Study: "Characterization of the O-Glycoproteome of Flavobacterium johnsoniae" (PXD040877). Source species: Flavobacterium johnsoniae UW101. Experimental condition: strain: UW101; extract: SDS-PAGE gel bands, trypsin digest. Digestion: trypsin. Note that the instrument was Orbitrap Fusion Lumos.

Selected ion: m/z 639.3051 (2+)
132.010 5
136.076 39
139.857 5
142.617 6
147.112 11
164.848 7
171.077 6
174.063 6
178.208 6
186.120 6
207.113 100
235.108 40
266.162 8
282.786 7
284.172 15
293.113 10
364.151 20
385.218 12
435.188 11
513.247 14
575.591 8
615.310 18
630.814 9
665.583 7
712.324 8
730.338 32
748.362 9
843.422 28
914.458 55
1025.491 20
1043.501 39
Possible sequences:
* AYEALDTETHK - secure
Elemental formula: C55H84N14O21; Theoretical neutral mass: 1276.5935 Da; Precursor mass error: +1.6 ppm; Neutral mass: 1276.596 Da; Order not fixed by the main ion series: A1-Y2, T7-E8
Marked peaks: 136.076 (Imm-Y), 147.112 (y1), 207.113 (a2), 235.108 (b2), 266.162 (y2-H2O), 284.172 (y2), 293.113 (internal YE), 364.151 (b3), 385.218 (y3), 435.188 (b4), 513.247 (y9-H2O++), 615.310 (y5), 712.324 (y6-H2O), 730.338 (y6), 843.422 (y7), 914.458 (y8), 1025.491 (y9-H2O), 1043.501 (y9)